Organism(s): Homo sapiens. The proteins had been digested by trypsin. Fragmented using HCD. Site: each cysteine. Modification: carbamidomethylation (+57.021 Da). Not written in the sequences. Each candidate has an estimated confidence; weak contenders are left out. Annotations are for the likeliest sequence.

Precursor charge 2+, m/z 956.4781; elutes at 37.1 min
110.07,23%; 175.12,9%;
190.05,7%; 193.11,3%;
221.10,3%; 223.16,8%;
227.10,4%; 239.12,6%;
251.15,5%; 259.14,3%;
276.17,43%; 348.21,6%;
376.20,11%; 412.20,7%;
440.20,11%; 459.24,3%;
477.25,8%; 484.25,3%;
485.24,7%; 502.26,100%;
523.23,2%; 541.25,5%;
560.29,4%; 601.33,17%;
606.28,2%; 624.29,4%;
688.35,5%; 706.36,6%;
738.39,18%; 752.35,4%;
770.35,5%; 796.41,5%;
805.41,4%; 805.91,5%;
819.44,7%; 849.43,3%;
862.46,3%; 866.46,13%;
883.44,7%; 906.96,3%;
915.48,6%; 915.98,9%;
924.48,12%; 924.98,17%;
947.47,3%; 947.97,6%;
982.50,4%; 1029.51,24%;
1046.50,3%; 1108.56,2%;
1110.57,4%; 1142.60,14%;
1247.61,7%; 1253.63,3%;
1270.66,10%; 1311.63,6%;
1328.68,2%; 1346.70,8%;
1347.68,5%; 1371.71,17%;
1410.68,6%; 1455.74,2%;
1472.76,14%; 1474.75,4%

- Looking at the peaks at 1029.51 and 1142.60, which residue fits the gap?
  A difference of 113.09 is observed; it matches leucine or isoleucine (L/I), residue mass 113.08.

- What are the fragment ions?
  175.12 [y1] | 276.17 [y2] | 502.26 [y4] | 601.33 [y5] | 738.39 [y6] | 866.46 [y7] | 1029.51 [y8] | 1142.60 [y9] | 1270.66 [y10] | 1371.71 [y11] | 1472.76 [y12] | 805.41 [y13++] | 190.05 [b1] | 440.20 [b3] | 541.25 [b4] | 770.35 [b6] | 883.44 [b7] | 1046.50 [b8] | 1311.63 [b10] | 1410.68 [b11] | 259.14 [y2-NH3] | 484.25 [y4-H2O] | 485.24 [y4-NH3] | 849.43 [y7-NH3] | 1253.63 [y10-NH3] | 1455.74 [y12-NH3] | 796.41 [y13-H2O++] | 376.20 [b3-CH4SO] | 477.25 [b4-CH4SO] | 523.23 [b4-H2O] | 624.29 [b5-H2O] | 706.36 [b6-CH4SO] | 752.35 [b6-H2O] | 819.44 [b7-CH4SO] | 982.50 [b8-CH4SO] | 1110.57 [b9-CH4SO] | 1346.70 [b11-CH4SO] | 412.20 [a3] | 924.48 [p-CH4SO++] | 947.47 [p-H2O++] | 221.10 [HT-H2O internal] | 223.16 [LH-CO internal] | 227.10 [PE internal] | 239.12 [HT internal] | 251.15 [LH internal] | 110.07 [imm H] | 805.91 [y13++ 13C] | 924.98 [p-CH4SO++ 13C]

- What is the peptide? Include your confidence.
  (+42.01)-M(+15.99)LHTTQLYQHVPETR (confidence 99%)

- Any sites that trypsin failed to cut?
  Missed sites: 0.

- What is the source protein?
  Histone deacetylase 11 (HDAC11, Q96DB2), residues 1 to 15.

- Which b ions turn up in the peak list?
  b1, b3, b4, b6, b7, b8, b10 and b11.